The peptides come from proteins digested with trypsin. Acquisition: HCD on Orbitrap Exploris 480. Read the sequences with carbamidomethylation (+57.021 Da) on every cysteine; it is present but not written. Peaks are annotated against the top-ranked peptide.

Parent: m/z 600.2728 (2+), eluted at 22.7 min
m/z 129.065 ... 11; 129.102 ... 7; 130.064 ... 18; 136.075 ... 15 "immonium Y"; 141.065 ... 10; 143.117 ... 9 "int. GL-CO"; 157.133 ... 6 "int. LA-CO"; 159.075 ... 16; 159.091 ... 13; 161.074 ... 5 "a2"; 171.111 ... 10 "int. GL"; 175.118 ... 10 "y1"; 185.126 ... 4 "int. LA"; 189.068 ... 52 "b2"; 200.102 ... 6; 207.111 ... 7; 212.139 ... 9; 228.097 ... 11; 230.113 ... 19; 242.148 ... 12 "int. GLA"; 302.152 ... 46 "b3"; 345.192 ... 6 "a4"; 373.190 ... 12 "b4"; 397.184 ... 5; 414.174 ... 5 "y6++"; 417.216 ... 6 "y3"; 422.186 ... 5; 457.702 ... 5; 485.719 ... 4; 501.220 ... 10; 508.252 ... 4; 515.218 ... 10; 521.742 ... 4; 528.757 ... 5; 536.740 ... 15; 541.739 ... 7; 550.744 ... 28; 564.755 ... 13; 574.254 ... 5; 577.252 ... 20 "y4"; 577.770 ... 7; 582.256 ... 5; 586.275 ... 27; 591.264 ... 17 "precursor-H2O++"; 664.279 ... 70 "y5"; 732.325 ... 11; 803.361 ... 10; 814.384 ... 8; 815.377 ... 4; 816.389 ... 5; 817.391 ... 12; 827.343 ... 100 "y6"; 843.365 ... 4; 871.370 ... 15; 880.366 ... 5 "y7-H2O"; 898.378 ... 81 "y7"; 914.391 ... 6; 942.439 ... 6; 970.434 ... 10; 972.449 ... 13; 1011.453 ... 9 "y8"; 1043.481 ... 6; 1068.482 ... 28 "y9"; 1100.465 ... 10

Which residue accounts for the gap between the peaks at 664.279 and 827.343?
The gap amounts to 163.064; the matching residue is tyrosine (Y) at residue mass 163.063.

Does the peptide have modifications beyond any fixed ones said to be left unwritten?
None.

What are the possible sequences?
MGLAYSCQNR
Confidence in the match: strong

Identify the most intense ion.
You are looking at y6 at m/z 827.343, which corresponds to the last 6 residues (YSCQNR), charge 1+.

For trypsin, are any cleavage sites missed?
None present.